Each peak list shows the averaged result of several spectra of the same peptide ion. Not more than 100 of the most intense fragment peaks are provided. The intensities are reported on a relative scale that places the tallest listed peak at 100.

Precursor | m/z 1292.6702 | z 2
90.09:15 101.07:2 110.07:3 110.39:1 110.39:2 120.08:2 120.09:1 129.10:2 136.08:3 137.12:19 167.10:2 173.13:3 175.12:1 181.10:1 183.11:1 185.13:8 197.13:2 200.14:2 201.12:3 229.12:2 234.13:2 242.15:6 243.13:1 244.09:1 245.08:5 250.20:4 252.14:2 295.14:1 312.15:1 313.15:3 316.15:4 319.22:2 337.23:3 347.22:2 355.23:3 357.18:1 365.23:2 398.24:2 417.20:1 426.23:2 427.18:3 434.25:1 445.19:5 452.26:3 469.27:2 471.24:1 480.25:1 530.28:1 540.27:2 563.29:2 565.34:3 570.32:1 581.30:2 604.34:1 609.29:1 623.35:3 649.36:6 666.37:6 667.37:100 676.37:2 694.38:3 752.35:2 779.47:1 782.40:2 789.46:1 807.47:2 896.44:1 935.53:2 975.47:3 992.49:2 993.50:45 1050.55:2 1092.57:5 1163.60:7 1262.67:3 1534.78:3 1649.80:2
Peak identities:
ion	m/z
y1	185.13
y2	242.15
y3	355.23
y4	469.27
y5	570.32
y6	667.37
y7	782.40
y8	896.44
y9	993.50
y10	1092.57
y11	1163.60
y12	1262.67
y15	1534.78
y16	1649.80
b2	250.20
b3	337.23
b5	565.34
b6	694.38
b7	807.47
b8	935.53
b9	1050.55
y6-H2O	649.36
b3-H2O	319.22
b6-H2O	676.37
b7-H2O	789.46
a7	779.47
SL-CO internal	173.13
SL-H2O internal	183.11
VP internal	197.13
SL internal	201.12
LD internal	229.12
EL internal	243.13
QD internal	244.09
DE internal	245.08
PTN-H2O internal	295.14
PTN internal	313.15
SLD internal	316.15
LQD internal	357.18
QVAV internal	398.24
PTNL internal	426.23
SLDE internal	445.19
K[Label:13C(6)15N(2)]SLD internal	452.26
LDEL internal	471.24
imm. Q	101.07
Candidate: IK[Label:13C(6)15N(2)]SLDELQDGSQVAVPNDPTNLGR[Label:13C(6)15N(4)] (prob. 99%)
Molecular formula: C96[13C]12H180N26[15N]6O40
Monoisotopic mass: 2583.3259 Da
Matched intensity: 74%
Bonds covered: 19 of 23
Source protein: D-methionine-binding lipoprotein MetQ (metQ, P28635)
Protein positions: 121-144

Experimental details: Sample organism: Escherichia coli. MS/MS fragmentation: HCD.